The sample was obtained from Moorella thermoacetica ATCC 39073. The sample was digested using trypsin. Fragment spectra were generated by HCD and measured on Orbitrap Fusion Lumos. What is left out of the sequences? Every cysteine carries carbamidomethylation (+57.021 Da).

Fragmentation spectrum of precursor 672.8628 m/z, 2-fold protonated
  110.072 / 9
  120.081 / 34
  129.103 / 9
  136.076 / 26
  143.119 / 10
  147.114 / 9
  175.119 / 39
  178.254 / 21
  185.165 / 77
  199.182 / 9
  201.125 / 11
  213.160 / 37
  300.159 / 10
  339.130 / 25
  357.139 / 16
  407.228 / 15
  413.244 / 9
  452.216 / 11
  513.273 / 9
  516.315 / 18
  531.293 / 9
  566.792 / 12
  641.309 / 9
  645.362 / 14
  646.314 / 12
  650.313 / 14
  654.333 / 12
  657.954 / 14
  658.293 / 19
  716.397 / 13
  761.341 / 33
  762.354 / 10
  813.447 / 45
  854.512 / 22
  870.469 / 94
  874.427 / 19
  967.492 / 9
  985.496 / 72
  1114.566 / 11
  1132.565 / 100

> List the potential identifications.
LVFN(+0.98)GPAEELVR, probability 99%

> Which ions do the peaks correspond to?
{"imm F": 120.081, "y1": 175.119, "a2": 185.165, "b2": 213.160, "y7²⁺": 407.228, "y4": 516.315, "y10²⁺": 566.792, "y5": 645.362, "y6": 716.397, "y7": 813.447, "y8": 870.469, "y9-H2O": 967.492, "y9": 985.496, "y10": 1132.565}

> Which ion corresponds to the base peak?
The annotation at m/z 1132.565 is y10, which stands for the last 10 residues (FNGPAEELVR), charge 1+.

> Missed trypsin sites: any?
Zero.